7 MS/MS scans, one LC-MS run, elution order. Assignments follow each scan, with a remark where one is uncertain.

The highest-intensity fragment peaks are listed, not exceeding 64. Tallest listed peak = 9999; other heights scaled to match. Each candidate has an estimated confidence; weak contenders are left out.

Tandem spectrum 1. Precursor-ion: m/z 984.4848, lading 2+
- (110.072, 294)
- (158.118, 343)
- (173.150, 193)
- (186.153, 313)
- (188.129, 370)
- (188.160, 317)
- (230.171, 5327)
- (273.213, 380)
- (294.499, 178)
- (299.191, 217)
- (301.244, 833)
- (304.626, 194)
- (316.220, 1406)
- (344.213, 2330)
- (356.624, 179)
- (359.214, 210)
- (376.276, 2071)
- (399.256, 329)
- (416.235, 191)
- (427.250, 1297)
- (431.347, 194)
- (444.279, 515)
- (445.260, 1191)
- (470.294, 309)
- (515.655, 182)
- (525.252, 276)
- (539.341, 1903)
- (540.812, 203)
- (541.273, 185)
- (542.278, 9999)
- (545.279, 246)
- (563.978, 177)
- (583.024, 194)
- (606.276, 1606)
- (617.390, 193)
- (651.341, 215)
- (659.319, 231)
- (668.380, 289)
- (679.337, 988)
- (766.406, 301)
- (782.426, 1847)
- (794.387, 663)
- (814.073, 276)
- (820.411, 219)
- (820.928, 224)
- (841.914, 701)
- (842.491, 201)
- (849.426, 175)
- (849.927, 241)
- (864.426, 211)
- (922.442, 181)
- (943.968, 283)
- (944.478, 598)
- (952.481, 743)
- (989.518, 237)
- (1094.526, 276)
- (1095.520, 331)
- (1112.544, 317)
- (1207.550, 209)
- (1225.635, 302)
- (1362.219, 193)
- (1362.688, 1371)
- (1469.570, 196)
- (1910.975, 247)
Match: [TMT6plex]-NM[Oxidation]N[Deamidated]HIQSDNEYK[TMT6plex]
How sure: 90%
Next best: none close
Assigned peaks:
H immonium 110.07
whole tag 230.17
a1 316.22
b1 344.21
y1 376.28
b2-CH4SO 427.25
y2 539.34
b3-CH4SO 542.28
b3 606.28
y3 668.38
b4-CH4SO 679.34
y4 782.43
prec-CH4SO²⁺ 952.48
y7-H2O 1094.53
y7-NH3 1095.52
y7 1112.54
y8 1225.64
y9 1362.69

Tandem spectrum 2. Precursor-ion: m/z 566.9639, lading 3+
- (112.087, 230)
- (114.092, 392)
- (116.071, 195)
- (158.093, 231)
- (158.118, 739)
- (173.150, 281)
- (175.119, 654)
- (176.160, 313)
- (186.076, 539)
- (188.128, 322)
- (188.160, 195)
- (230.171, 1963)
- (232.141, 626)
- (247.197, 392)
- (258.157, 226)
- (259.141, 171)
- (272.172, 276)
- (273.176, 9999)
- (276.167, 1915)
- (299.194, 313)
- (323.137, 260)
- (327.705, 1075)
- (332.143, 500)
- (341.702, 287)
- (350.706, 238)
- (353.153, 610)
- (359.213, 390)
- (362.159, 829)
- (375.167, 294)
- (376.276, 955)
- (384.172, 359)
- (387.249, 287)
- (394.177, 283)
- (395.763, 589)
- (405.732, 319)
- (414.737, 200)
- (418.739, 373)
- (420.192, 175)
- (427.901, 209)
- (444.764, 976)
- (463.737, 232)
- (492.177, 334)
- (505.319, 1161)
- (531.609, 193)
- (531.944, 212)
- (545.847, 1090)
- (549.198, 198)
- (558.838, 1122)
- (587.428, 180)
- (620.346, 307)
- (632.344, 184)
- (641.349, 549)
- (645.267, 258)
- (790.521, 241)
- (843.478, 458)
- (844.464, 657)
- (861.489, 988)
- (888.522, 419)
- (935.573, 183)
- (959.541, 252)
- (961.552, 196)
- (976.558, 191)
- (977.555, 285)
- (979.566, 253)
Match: [TMT6plex]-K[TMT6plex]GEDPLATDTR, carrying a calcium ion in place of two protons (+37.947 Da) at an undetermined site
How sure: 40%
Next best: none close
Assigned peaks:
R-NH3 immonium 112.09
y1-NH3 158.09
y1 175.12
whole tag 230.17
y2-H2O 258.16
y2-NH3 259.14
y2 276.17
b3²⁺ 387.25
b4²⁺ 463.74
b1 587.43

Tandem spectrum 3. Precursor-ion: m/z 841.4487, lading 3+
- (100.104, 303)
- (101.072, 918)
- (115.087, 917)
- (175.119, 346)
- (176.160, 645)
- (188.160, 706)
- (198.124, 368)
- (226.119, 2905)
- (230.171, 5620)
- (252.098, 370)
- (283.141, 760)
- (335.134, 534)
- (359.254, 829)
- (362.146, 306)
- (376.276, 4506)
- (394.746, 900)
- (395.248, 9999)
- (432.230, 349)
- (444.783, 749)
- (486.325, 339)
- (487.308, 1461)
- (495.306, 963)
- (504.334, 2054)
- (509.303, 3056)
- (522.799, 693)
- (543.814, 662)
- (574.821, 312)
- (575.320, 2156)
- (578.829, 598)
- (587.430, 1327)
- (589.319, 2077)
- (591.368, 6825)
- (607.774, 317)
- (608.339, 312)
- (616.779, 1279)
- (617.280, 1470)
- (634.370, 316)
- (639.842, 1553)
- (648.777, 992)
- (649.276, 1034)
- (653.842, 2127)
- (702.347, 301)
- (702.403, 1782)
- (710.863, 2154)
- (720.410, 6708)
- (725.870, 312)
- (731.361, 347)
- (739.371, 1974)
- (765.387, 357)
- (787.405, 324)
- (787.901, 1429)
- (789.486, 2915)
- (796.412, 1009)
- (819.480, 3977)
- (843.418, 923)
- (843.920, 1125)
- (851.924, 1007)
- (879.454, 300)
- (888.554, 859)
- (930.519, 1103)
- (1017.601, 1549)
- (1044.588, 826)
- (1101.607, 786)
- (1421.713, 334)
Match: [TMT6plex]-K[TMT6plex]SDVEC[Carbamidomethyl]ENGPQVESQK[TMT6plex] as its M+1 isotope
How sure: 99%
Next best: none close
Assigned peaks:
Q immonium 101.07
int(PQ-CO) 198.12
int(PQ) 226.12
whole tag 230.17
int(GPQ) 283.14
y1-NH3 359.25
y1 376.28
b3²⁺ 395.25
b4²⁺ 444.78
y2-H2O 486.33
y2-NH3 487.31
y2 504.33
b5²⁺ 509.30
y7²⁺ 522.80
b1 587.43
b6²⁺ 589.32
y3 591.37
y9²⁺ 608.34
b7²⁺ 653.84
b8-NH3²⁺ 702.35
y4-H2O 702.40
b8²⁺ 710.86
y4 720.41
b9²⁺ 739.37
b10²⁺ 787.90
b3 789.49
y5 819.48
b11-NH3²⁺ 843.42
b11-NH3²⁺ 13C 843.92
b11²⁺ 851.92
b4 888.55
y6-NH3 930.52
b5 1017.60
y7 1044.59
y8 1101.61

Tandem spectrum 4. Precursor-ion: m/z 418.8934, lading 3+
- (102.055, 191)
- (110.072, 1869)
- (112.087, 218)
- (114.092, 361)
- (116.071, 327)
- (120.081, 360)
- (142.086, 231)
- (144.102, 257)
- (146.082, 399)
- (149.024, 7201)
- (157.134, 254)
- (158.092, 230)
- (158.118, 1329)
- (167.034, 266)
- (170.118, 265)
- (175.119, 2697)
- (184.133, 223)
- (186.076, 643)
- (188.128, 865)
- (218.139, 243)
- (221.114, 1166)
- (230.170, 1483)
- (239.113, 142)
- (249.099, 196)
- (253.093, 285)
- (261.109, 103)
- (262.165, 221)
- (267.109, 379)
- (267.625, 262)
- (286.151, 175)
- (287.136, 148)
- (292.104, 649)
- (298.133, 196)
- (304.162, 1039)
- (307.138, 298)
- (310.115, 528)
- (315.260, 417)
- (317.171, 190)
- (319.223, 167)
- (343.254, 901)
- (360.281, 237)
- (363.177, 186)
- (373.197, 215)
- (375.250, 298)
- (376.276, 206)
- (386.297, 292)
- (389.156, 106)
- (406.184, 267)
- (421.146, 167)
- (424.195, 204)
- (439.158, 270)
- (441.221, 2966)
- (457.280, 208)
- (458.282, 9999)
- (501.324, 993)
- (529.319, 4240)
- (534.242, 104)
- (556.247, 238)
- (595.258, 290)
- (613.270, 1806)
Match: [TMT6plex]-LDAIGDHER
How sure: 99%
Next best: none close
Assigned peaks:
E immonium 102.06
H immonium 110.07
R-NH3 immonium 112.09
y1-NH3 158.09
y1 175.12
y3²⁺ 221.11
whole tag 230.17
int(HE-CO) 239.11
int(HE-H2O) 249.10
int(DH) 253.09
int(HE) 267.11
y2-H2O 286.15
y2-NH3 287.14
y5-H2O²⁺ 298.13
y2 304.16
y5²⁺ 307.14
int(GDH) 310.12
a1 315.26
b1 343.25
y3-NH3 424.20
int(GDHE) 439.16
y3 441.22
b2 458.28
a3 501.32
b3 529.32
y4 556.25
y5-H2O 595.26
y5 613.27

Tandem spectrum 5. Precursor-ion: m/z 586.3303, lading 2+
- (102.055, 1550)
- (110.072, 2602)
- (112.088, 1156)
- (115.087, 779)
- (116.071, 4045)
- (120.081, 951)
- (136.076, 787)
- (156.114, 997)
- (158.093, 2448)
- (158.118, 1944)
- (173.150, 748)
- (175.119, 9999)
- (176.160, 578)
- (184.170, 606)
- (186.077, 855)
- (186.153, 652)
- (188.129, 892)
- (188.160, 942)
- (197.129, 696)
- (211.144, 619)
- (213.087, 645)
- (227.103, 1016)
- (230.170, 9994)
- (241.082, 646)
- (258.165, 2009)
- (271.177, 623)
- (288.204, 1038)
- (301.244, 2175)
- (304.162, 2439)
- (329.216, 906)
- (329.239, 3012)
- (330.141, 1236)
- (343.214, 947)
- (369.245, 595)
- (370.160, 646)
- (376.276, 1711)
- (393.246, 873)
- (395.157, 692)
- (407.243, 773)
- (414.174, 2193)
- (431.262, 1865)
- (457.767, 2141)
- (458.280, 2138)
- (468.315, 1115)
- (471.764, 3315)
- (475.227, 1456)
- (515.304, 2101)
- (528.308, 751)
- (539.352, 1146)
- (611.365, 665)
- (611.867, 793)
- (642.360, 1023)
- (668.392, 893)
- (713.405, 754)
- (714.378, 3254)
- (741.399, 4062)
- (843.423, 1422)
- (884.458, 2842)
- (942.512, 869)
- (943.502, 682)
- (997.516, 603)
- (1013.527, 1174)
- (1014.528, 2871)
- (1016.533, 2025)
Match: [TMT6plex]-VEGPEE[Methyl]IR
How sure: 85%
Next best: none close
Assigned peaks:
E immonium 102.06
R-NH3 immonium 112.09
y1-NH3 158.09
y1 175.12
whole tag 230.17
y2-NH3 271.18
y2 288.20
a1 301.24
b1 329.24
int(PEE[Methyl]) 370.16
y3 431.26
b2 458.28
b3 515.30
a5 713.41
y6 714.38
b5 741.40
y7 843.42
b6 884.46

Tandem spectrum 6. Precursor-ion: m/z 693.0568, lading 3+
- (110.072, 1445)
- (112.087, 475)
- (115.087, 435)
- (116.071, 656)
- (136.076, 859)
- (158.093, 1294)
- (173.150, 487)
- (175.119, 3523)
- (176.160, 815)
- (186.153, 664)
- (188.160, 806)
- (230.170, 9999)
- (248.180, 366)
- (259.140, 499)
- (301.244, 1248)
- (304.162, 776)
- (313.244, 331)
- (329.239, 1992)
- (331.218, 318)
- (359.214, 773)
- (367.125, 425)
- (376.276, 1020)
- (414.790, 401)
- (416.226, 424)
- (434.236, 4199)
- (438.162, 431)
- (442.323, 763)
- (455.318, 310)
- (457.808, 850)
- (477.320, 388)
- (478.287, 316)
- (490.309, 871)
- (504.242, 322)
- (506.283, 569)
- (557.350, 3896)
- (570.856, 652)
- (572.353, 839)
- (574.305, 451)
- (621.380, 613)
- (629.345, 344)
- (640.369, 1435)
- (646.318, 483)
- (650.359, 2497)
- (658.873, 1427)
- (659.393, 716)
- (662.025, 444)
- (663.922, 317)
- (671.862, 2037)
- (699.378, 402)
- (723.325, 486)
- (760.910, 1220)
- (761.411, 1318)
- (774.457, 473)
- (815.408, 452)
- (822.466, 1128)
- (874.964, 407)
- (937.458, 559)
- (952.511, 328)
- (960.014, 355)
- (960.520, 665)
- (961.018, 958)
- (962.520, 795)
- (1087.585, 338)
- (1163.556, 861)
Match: [TMT6plex]-VLDK[TMT6plex]PETLSSDASTR
How sure: 99%
Next best: none close
Assigned peaks:
R-NH3 immonium 112.09
y1-NH3 158.09
y1 175.12
whole tag 230.17
y2-NH3 259.14
a1 301.24
b1 329.24
y4-H2O 416.23
y4 434.24
b2 442.32
b4²⁺ 457.81
b3 557.35
b6²⁺ 570.86
b7²⁺ 621.38
y7 723.33
y12²⁺ 760.91
y12²⁺ 13C 761.41
b11²⁺ 822.47
y14²⁺ 874.96
y9 937.46
y11 1163.56

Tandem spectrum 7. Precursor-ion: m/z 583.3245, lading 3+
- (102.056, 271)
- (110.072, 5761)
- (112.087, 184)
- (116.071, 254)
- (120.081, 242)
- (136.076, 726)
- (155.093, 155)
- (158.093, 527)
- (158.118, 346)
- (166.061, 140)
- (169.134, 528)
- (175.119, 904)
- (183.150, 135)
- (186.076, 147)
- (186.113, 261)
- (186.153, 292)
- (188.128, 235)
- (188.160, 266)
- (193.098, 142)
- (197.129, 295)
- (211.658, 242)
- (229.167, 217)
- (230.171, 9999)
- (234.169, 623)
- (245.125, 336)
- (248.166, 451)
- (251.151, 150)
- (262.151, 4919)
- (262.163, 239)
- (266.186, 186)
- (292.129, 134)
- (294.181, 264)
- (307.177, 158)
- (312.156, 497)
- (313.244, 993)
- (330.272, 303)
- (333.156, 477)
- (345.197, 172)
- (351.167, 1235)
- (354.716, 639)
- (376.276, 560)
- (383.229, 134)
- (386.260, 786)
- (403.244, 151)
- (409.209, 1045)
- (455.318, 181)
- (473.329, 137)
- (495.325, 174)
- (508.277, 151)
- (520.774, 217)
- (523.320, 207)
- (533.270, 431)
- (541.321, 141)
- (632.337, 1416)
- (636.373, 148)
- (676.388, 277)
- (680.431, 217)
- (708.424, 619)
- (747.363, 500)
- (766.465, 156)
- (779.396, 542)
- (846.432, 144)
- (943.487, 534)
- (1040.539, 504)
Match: [TMT6plex]-LHK[Succinyl]PPVDVGVDSR
How sure: 85%
Next best: none close
Assigned peaks:
H immonium 110.07
R-NH3 immonium 112.09
y1-NH3 158.09
int(PV-CO) 169.13
y1 175.12
int(PV) 197.13
whole tag 230.17
y2-NH3 245.13
y2 262.15
int(PPV) 294.18
int(PVD) 312.16
b3²⁺ 354.72
b4²⁺ 403.24
int(PPVD) 409.21
int(PPVDV) 508.28
y10²⁺ 520.77
y5 533.27
y6 632.34
a3 680.43
b3 708.42
y7 747.36
y8 846.43
y9 943.49
y10 1040.54

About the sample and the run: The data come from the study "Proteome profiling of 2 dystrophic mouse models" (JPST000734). Taxon: Mus musculus. The digest was prepared with trypsin. Precursors were fragmented using HCD; instrument: Q Exactive.